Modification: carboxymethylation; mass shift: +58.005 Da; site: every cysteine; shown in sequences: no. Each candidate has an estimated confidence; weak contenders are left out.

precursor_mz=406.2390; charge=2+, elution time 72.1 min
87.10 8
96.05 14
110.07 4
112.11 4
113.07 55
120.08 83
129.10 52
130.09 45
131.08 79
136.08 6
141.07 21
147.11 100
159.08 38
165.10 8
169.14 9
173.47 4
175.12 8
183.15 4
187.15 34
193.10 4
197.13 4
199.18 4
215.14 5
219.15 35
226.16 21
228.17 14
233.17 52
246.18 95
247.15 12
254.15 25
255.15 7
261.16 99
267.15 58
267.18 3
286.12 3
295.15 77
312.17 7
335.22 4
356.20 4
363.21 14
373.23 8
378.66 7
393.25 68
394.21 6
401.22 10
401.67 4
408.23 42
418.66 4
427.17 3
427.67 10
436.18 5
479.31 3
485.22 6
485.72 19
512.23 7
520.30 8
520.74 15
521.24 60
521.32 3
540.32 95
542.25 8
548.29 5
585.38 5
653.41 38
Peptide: GTLFFVK
How sure: 98%
Chemical formula: C41H62N8O9
Explained intensity: 76%
Bonds covered: 5 of 6
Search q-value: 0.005
Order taken from the database: G1-T2
Fragment matches: immonium F at 120.08, y1-H2O+ at 129.10, y1-NH3+ at 130.09, a2+ at 131.08, b2-H2O+ at 141.07, y1+ at 147.11, b2+ at 159.08, internal TL-CO at 187.15, internal TL-H2O at 197.13, internal TL at 215.14, internal FV-CO at 219.15, y2-H2O+ at 228.17, internal LF-CO at 233.17, y2+ at 246.18, internal FV at 247.15, b3-H2O+ at 254.15, internal LF at 261.16, internal FF-CO at 267.15, internal FF at 295.15, y3+ at 393.25, internal FFV at 394.21, b4-H2O+ at 401.22, internal LFF at 408.23, y4+ at 540.32, b5-H2O+ at 548.29, y5+ at 653.41

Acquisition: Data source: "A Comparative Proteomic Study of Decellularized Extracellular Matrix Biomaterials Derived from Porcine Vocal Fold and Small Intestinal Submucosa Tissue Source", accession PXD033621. Taxon: Sus scrofa. Conditions of this sample: material: small intestinal submucosa; treatment: decellularized (commercial). Protein digestion was performed with trypsin. The spectra were recorded on Orbitrap Fusion.